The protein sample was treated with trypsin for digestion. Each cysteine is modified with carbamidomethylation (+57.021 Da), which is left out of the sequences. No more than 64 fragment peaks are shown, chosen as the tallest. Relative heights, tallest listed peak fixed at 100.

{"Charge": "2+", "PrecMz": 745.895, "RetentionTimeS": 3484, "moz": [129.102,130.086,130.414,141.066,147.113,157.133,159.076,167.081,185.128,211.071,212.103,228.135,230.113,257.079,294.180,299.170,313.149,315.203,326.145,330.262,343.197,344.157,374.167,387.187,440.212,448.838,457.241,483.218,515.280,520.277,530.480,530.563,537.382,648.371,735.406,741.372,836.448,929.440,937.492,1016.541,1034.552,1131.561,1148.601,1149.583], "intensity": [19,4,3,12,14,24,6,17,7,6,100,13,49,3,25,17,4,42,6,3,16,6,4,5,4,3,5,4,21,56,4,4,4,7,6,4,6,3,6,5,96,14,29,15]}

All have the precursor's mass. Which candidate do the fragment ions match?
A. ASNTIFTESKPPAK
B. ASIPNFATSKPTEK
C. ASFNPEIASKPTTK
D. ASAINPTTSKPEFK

It's D: ASAINPTTSKPEFK. Matched b and y ions by option: 4 for A, 2 for B, 2 for C and 13 for D.

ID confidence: almost certain, 99%
Matched peaks: b3-H2O (212.103), y9 (1034.552), y4 (520.277), b3 (230.113), a4 (315.203), y10 (1148.601), y2 (294.180), internal AI-CO (157.133), internal PTTSK (515.280), y1-H2O (129.102), internal AIN (299.170), b4 (343.197), y10-NH3 (1131.561), y1 (147.113), internal IN (228.135), b2-H2O (141.066), internal AI (185.128), y5 (648.371), y6 (735.406), b2 (159.076), y8 (937.492), y7 (836.448), y9-H2O (1016.541), b5 (457.241), internal PTTS (387.187), b5-NH3 (440.212), y1-NH3 (130.086), internal NPT (313.149)